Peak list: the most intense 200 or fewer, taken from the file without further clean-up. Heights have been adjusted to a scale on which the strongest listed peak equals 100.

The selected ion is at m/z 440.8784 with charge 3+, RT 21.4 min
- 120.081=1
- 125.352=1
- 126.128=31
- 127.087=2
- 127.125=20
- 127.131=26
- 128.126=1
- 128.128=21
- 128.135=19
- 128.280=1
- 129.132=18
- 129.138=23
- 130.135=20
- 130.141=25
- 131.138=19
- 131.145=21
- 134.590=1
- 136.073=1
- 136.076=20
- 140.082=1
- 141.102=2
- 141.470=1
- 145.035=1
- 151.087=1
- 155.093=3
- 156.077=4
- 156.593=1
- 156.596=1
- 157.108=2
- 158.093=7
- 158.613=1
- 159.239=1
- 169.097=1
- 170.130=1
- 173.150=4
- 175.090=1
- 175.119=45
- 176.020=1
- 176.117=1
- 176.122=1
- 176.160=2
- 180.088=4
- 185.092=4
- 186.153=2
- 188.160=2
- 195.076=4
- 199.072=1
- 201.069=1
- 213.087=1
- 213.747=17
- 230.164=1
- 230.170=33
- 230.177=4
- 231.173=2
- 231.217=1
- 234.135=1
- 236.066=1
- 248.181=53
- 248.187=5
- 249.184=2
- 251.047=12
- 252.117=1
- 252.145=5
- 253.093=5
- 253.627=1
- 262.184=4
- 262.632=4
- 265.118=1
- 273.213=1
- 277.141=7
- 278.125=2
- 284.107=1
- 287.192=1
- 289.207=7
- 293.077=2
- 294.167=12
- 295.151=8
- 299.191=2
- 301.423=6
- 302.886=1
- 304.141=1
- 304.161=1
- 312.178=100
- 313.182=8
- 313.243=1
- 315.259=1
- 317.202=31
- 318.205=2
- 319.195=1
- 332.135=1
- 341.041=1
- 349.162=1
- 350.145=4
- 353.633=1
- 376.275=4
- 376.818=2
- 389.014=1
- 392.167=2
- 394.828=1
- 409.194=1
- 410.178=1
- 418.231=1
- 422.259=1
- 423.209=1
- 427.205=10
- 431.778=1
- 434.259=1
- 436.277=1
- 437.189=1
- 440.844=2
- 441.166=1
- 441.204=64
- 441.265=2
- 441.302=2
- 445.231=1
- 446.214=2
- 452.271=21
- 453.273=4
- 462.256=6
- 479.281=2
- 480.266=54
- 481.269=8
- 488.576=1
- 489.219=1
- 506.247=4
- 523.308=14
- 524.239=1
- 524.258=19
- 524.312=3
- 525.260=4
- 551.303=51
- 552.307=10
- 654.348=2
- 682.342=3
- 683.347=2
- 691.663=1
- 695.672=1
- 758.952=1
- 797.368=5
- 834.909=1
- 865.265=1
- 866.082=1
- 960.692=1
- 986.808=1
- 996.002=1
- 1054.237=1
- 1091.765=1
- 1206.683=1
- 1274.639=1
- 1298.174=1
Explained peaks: y(2) = 312.178; b(2) = 480.266; b(3) = 551.303; y(1) = 175.119; intact tag = 230.170; reporter = 126.128; b(1) = 317.202; reporter = 127.131; reporter = 130.141; reporter = 129.138; reporter = 128.128; a(2) = 452.271; reporter = 131.145; imm. Y = 136.076; reporter = 127.125; reporter = 130.135; y(4) = 524.258; reporter = 128.135; reporter = 131.138; reporter = 129.132; a(3) = 523.308; y(2)-H2O = 294.167; y(3) = 427.205; b(3) isotope = 552.307; b(2) isotope = 481.269; y(2)-NH3 = 295.151; y(2) isotope = 313.182; a(1) = 289.207; y(1)-NH3 = 158.093; b(2)-H2O = 462.256; internal DH = 253.093; b(5) = 797.368; a(2) isotope = 453.273; y(4)++ = 262.632; internal DP-CO = 185.092; y(4)-H2O = 506.247; internal PDH = 350.145; y(4) isotope = 525.260; b(4) = 682.342; a(3) isotope = 524.312; a(4) = 654.348; y(1)-H2O = 157.108; b(1) isotope = 318.205; b(4) isotope = 683.347; intact tag isotope = 231.173; internal DP = 213.087; y(3)-NH3 = 410.178; y(1) isotope = 176.122; y(3)-H2O = 409.194; y(2)++ = 156.593; y(4)-H2O++ = 253.627; reporter = 128.126
Top hit: (tmt)-SYAMDPDHR
Confidence in the match: very strong, 99%
Mods: a TMT 6/10/11-plex tag on the N-terminus
Formula: C53[13C]4H86N15[15N]O18S
Precursor error: +0.2 ppm
Intensity explained: 72%
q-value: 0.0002
Protein: AP-3 complex subunit beta-1 (Ap3b1, Q9Z1T1)
Neutral mass: 1319.613 Da

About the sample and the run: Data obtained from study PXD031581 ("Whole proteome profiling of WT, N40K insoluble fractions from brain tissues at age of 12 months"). Sample from Mus musculus. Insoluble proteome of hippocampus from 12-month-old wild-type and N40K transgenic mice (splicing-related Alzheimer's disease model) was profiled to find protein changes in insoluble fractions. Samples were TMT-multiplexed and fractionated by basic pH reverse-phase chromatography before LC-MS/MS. Experimental condition: run type: fraction series; material: hippocampus; time: 12 months of age; extract: RIPA-insoluble fraction (8 M urea, 2% SDS); tmt mix: wild type and N40K transgenic; fraction: 28. The peptides result from digestion with trypsin. Fragmentation by HCD; spectra measured on Q Exactive HF.